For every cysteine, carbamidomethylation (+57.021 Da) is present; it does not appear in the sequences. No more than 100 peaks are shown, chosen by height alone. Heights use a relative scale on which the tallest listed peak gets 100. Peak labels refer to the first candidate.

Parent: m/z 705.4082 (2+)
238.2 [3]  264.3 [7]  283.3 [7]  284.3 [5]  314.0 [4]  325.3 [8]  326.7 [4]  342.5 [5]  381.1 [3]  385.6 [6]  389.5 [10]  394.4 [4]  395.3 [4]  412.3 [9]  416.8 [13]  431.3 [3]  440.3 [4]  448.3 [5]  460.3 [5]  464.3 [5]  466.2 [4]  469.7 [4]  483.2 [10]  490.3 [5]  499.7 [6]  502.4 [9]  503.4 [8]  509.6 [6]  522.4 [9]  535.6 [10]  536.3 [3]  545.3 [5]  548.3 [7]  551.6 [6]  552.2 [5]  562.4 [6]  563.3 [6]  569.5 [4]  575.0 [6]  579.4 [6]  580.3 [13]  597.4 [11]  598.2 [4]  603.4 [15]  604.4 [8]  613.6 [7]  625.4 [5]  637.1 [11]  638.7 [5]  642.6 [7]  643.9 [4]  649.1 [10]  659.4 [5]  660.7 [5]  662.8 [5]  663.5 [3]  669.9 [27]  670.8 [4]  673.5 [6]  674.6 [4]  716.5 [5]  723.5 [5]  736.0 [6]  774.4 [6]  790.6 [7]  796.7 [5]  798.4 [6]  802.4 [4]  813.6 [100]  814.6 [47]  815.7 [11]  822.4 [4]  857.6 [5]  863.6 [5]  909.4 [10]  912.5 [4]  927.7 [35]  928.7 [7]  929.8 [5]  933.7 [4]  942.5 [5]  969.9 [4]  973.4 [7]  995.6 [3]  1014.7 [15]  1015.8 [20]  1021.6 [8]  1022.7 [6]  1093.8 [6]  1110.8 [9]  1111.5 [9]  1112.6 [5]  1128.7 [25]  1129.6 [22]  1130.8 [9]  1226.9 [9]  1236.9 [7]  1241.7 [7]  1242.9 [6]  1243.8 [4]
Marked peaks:
m/z 264.3: b3-H2O
m/z 389.5: y3
m/z 483.2: b5
m/z 502.4: y4
m/z 579.4: b6-H2O
m/z 580.3: b6-NH3
m/z 597.4: b6
m/z 603.4: y5
m/z 604.4: y5 M+1
m/z 669.9: y12^2+
m/z 716.5: y6
m/z 813.6: y7
m/z 814.6: y7 M+1
m/z 927.7: y8
m/z 928.7: y8 M+1
m/z 1014.7: y9
m/z 1021.6: b10
m/z 1022.7: b10 M+1
m/z 1128.7: y10
m/z 1129.6: y10 M+1
Potential peptides:
  APINSNPITLTIR (very strong, 99%)
PTMs: none
Elemental formula: C62H108N18O19
Explained intensity: 45%
Bond coverage: 9 of 12
Stretches of unproven order: P2-I3, T11-R13

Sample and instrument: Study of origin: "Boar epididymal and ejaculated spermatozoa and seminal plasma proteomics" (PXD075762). organism=Sus scrofa domesticus. The sample: strain: Pietrain; material: epididymal spermatozoa; health: mature fertile; fraction: gel band 17; extract: SDS extraction, SDS-PAGE in-gel tryptic digest. Enzymatic digestion was performed using trypsin. Instrument = LTQ Orbitrap Velos; fragmentation = CID. Expect fragment mass errors of up to 0.5 m/z.